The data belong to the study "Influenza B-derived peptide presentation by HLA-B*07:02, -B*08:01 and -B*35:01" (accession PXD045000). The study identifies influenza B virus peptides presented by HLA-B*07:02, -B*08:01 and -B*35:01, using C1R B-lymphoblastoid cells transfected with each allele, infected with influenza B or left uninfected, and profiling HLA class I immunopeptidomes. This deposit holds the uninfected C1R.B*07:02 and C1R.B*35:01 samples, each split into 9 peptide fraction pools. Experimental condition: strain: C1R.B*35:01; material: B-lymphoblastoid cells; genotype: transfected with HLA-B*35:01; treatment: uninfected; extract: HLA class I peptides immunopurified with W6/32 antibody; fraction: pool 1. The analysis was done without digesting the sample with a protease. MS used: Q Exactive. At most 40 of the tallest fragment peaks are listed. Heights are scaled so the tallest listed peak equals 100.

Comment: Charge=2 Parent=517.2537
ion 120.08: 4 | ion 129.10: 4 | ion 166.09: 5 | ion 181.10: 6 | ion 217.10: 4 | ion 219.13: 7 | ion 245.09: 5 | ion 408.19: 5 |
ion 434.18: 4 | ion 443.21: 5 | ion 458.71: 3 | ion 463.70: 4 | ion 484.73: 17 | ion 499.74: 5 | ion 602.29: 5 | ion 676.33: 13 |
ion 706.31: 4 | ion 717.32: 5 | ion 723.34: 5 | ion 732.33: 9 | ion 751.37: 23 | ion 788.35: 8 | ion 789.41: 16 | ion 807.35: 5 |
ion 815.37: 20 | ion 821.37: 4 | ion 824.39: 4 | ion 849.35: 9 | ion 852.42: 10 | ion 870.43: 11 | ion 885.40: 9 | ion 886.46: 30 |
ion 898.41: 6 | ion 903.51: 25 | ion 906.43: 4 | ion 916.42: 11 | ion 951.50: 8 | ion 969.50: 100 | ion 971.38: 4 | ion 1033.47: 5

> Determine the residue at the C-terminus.
Valine [V].

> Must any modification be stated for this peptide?
Yes, modified as follows: oxidation on M1.

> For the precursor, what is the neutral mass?
First m/z − 1.00728, then × 2: 1032.493 Da.

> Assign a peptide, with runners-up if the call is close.
M[Oxidation]PIREGDTV (prob. 0.99)

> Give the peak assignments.
219.13 y2; 676.33 y6; 789.41 y7; 886.46 y8; 245.09 b2; 815.37 b7; 408.19 b7^2; 916.42 b8; 458.71 b8^2; 181.10 b2-64; 852.42 b8-64; 898.41 b8-18; 217.10 a2

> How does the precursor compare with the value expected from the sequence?
Error +1.8 ppm vs. calculated m/z 517.2528.

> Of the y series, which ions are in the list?
y2, y6, y7 and y8.